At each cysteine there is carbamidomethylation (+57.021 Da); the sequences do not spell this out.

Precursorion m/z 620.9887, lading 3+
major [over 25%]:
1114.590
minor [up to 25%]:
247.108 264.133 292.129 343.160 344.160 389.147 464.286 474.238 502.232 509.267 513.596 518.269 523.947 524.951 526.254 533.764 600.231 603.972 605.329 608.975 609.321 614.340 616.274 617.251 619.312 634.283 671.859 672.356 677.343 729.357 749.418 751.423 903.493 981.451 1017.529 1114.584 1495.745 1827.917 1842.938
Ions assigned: 264.133 is a2 | 292.129 is b2 | 343.160 is int. NLD | 389.147 is b3-NH3 | 464.286 is y4 | 502.232 is b4-NH3 | 509.267 is y10^2 | 523.947 is y15^3 | 605.329 is y12-H2O^2 | 614.340 is y12^2 | 616.274 is b5-H2O | 617.251 is b5-NH3 | 634.283 is b5 | 671.859 is y13^2 | 729.357 is b6-H2O | 749.418 is y7 | 903.493 is y9 | 1017.529 is y10 | 1114.590 is y11
Ranked matches:
1) QYNLDLPNT(-18.01)AGDILFGK (85%)
2) something unlisted (15%)
Mods: dehydration on T9 | Formula: C85H129N21O26 | Calculated mass: 1859.9418 Da | Share of listed intensity explained: 68% | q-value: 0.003 | Protein: Transporter (SAMN05444388_102590, A0A1M5JLB0) | Organism: Flavobacterium johnsoniae | Order not shown by the fragments: Q1-Y2, N3-L4, T9-A10, G11-I13, L14-K17

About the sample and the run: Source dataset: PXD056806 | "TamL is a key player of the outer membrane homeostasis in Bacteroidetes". The material is from Flavobacterium johnsoniae. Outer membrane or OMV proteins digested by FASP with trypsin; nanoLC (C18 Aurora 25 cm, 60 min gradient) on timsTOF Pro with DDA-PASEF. Sample details: medium: CYE medium. The protein sample was treated with trypsin for digestion. Instrument: timsTOF Pro.